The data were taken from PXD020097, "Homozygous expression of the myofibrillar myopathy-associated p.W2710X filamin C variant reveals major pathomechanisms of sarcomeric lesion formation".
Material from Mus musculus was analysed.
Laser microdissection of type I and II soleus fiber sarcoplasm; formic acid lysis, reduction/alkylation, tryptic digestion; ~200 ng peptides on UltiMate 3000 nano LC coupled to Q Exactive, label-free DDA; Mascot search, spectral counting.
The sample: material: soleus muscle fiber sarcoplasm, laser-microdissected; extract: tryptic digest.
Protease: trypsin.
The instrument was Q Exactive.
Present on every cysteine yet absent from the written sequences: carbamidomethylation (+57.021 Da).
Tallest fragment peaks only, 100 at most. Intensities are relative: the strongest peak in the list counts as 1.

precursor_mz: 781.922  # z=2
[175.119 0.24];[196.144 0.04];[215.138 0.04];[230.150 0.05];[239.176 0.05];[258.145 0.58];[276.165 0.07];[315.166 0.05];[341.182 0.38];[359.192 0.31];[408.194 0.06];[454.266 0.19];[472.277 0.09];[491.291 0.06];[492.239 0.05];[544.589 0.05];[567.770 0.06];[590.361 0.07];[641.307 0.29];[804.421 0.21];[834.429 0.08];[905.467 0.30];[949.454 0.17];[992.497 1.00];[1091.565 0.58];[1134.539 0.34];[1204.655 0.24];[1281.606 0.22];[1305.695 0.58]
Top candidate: TK[+27.9949]TIVSTAQISETR (0.75) / [+27.9949]-TKTIVSTAQISETR (0.15)
The site of the modification is ambiguous.
Source protein: Titin (Ttn, A2ASS6)
Taxon: Mus musculus
Explained peaks, assuming the first:
175.119: y1
276.165: y2
492.239: y4
804.421: y7
905.467: y8
992.497: y9
1091.565: y10
1204.655: y11
1305.695: y12
258.145: b2
359.192: b3
472.277: b4
341.182: b3-H2O
454.266: b4-H2O
230.150: a2
215.138: TI internal